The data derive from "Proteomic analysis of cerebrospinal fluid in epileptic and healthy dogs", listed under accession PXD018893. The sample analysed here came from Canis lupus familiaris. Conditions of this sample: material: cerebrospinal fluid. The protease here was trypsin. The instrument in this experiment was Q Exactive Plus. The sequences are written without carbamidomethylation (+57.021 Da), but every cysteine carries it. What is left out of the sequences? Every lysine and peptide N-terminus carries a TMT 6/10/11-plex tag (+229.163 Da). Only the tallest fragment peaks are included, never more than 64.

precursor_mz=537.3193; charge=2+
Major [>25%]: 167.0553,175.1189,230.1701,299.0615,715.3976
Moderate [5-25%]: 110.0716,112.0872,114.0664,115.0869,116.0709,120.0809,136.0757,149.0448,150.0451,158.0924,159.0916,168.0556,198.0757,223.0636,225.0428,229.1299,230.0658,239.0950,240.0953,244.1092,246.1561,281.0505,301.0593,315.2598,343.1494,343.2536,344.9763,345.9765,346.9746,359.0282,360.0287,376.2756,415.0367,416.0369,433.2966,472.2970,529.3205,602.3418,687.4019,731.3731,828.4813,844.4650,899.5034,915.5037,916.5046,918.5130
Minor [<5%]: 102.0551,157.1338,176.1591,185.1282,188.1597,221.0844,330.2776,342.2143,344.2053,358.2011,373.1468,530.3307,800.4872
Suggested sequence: LEGWLAR
How sure: almost certain, 99%
Molecular formula: C47[13C]4H81N12[15N]O12 | Precursor mass error: +0.8 ppm | Matched intensity: 34% | Cleavages seen: 6 of 6
Labelled peaks: 102.0551 [imm(E)], 112.0872 [imm(R-NH3)], 158.0924 [y1-NH3], 159.0916 [imm(W)], 175.1189 [y1], 229.1299 [y2-NH3], 230.1701 [cleaved tag], 246.1561 [y2], 315.2598 [a1], 342.2143 [y3-NH3], 343.2536 [b1], 472.2970 [b2], 529.3205 [b3], 602.3418 [y5], 687.4019 [a4], 715.3976 [b4], 800.4872 [a5], 828.4813 [b5]